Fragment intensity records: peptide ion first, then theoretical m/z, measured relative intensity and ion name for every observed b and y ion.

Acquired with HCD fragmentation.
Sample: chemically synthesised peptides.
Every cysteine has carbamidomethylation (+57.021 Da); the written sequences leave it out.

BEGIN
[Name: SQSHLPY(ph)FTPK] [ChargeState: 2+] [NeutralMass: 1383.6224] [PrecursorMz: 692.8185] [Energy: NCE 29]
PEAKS
147.113 90 y1
216.098 130 b2
244.166 680 y2
303.130 30 b3
345.213 60 y3
440.189 310 b4
492.282 20 y4
541.757 200 y8^2
553.273 620 b5
585.273 350 y9^2
832.364 1000 y6
893.355 130 b7
945.448 420 y7
1040.424 90 b8
1082.507 100 y8
1141.471 190 b9
1169.539 140 y9
END

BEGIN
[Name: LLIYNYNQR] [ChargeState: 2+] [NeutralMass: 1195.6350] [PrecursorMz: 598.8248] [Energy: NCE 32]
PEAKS
175.119 50 y1
227.175 580 b2
303.178 30 y2
340.259 50 b3
417.220 80 y3
429.199 20 y6^2
580.284 150 y4
694.327 480 y5
857.390 1000 y6
970.474 710 y7
1083.558 80 y8
END

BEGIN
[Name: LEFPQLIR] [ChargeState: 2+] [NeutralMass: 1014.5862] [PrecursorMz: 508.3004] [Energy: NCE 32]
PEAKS
175.119 60 y1
243.134 600 b2
288.203 40 y2
313.703 460 y5^2
387.237 180 y6^2
390.202 30 b3
401.287 80 y3
529.346 130 y4
626.398 1000 y5
773.467 650 y6
902.509 170 y7
END

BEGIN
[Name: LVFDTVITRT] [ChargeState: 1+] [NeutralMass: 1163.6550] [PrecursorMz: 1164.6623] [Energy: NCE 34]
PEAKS
213.160 170 b2
276.167 80 y2
360.228 40 b3
377.214 80 y3
475.255 100 b4
490.298 60 y4
576.303 270 b5
589.367 250 y5
675.371 140 b6
690.414 1000 y6
788.455 60 b7
805.441 40 y7
952.510 10 y8
1045.604 140 b9
END

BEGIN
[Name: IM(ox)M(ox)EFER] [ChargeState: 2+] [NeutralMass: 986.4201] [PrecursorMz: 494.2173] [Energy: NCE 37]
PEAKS
175.119 833 y1
261.127 333 b2
304.162 250 y2
364.158 167 y5^2
408.162 42 b3
437.675 146 y6^2
451.230 938 y3
580.273 1000 y4
727.308 583 y5
874.343 146 y6
END

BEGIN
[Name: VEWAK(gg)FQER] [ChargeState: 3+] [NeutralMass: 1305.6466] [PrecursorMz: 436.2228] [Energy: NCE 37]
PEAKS
175.119 380 y1
229.118 190 b2
304.162 190 y2
411.217 20 y5^2
415.198 130 b3
432.220 350 y3
486.235 20 b4
579.289 1000 y4
821.426 290 y5
875.441 70 b6
892.464 420 y6
END

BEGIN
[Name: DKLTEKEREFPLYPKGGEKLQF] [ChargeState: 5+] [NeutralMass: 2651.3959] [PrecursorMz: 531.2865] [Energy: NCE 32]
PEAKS
166.086 570 y1
244.129 180 b2
294.145 90 y2
357.213 130 b3
377.200 40 b9^3
426.223 190 b10^3
453.756 200 y8^2
458.261 90 b4
458.574 640 b11^3
459.591 90 y12^3
496.268 90 b12^3
502.282 1000 y9^2
550.623 30 b13^3
565.296 100 b9^2
583.814 500 y10^2
587.304 70 b5
638.830 740 b10^2
640.356 140 y11^2
646.676 80 y16^3
664.366 60 y5
687.357 230 b11^2
688.882 90 y12^2
689.374 140 y17^3
706.700 130 b18^3
721.388 80 y6
743.899 810 b12^2
749.399 70 b19^3
778.409 400 y7
825.430 220 b13^2
906.504 100 y8
1003.557 80 y9
END

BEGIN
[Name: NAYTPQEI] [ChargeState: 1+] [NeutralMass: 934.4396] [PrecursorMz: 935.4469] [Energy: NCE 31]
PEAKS
132.102 50 y1
186.087 120 b2
349.151 240 b3
389.203 60 y3
450.198 130 b4
486.256 1000 y4
587.304 150 y5
END

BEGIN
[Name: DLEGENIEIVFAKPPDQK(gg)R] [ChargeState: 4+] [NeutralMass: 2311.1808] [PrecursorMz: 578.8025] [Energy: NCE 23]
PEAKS
175.119 10 y1
229.118 160 b2
358.161 60 b3
400.888 50 y9^3
427.728 90 y6^2
433.910 120 y10^3
471.605 30 y11^3
491.775 90 y7^2
527.294 210 y8^2
544.225 40 b5
545.315 20 y3
590.328 20 y14^3
600.828 1000 y9^2
650.362 750 y10^2
652.350 50 y16^3
658.268 90 b6
695.364 110 y17^3
706.904 500 y11^2
757.395 20 y5
771.425 280 y12^2
827.967 30 y13^2
854.448 130 y6
884.989 30 y14^2
900.395 210 b8
1013.479 90 b9
1112.547 20 b10
END

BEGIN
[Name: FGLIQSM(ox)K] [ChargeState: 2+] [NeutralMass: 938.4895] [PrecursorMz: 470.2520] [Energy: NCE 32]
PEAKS
147.113 140 y1
205.097 1000 b2
294.148 220 y2
311.665 80 y5^2
318.181 670 b3
368.207 40 y6^2
381.180 700 y3
431.265 40 b4
509.239 770 y4
559.324 130 b5
622.323 1000 y5
735.407 340 y6
792.428 880 y7
END